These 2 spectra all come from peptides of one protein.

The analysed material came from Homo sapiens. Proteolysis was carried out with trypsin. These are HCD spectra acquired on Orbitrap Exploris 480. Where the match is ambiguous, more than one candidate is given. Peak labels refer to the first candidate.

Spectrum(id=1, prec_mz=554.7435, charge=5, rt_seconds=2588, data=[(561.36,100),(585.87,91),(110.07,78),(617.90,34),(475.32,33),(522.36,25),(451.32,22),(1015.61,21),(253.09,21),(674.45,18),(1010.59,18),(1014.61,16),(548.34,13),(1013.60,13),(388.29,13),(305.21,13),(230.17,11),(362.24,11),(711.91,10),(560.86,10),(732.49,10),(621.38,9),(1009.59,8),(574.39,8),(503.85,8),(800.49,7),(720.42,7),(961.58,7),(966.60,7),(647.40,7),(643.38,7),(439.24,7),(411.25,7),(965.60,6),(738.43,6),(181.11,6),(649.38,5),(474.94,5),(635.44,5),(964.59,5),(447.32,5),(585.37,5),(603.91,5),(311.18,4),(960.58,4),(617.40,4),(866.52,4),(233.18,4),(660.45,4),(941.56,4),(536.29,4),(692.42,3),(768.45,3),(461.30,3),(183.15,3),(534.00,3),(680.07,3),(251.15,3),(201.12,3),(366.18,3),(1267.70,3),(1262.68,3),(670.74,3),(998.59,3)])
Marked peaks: 110.07 immonium H; 251.15 int IH; 253.09 int HD; 305.21 whole tag; 311.18 int PGR; 362.24 b1; 366.18 int IHD; 439.24 int PGRGA; 447.32 a2; 451.32 y1; 474.94 y11+++; 475.32 b2; 503.85 b4++; 522.36 y2; 534.00 b9+++; 536.29 int PGRGAP; 548.34 int K[TMTpro]D; 561.36 b5++; 574.39 b3; 585.87 y9++; 617.90 b6++; 635.44 y3; 643.38 y10++; 647.40 int VK[TMTpro]D; 674.45 b7++; 680.07 b14+++; 711.91 y11++; 732.49 y4; 768.45 y12++; 800.49 b9++; 1010.59 b14-H2O++
Interpretation: [TMTpro]-GIVK[TMTpro]DIIHDPGRGAPLAK[TMTpro]
Match confidence: 99%

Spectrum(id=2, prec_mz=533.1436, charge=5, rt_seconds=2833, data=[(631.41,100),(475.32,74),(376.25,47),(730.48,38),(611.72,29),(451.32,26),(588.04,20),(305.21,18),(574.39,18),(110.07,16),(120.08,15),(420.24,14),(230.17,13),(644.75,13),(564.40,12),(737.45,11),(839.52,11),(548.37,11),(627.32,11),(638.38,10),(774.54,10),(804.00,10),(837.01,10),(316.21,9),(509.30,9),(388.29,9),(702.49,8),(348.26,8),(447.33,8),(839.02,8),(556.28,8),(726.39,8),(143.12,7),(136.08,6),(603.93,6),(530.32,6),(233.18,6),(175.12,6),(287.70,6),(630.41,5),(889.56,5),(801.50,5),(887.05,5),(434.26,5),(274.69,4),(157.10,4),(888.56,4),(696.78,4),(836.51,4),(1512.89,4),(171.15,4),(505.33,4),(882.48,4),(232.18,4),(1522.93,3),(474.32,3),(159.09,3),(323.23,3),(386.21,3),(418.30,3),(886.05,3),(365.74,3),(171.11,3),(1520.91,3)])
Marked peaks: 143.12 int VA-CO; 157.10 int VG; 171.11 int VA; 305.21 whole tag; 348.26 a1; 376.25 b1; 447.33 a2; 451.32 y1; 475.32 b2; 564.40 y2; 574.39 b3; 588.04 y11+++; 603.93 y5++; 611.72 y12+++; 631.41 b4; 644.75 y13+++; 696.78 y15+++; 702.49 a5; 730.48 b5; 774.54 y4
Interpretation: [TMTpro]-AVVGVVAGGGRIDK[TMTpro]PILK[TMTpro]
Match confidence: 99%

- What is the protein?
  Large ribosomal subunit protein uL2 (RPL8, P62917).

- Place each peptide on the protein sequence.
  GIVKDIIHDPGRGAPLAK (43-60), AVVGVVAGGGRIDKPILK (164-181).

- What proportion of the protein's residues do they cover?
  Of 257 residues, they cover 36 (14%).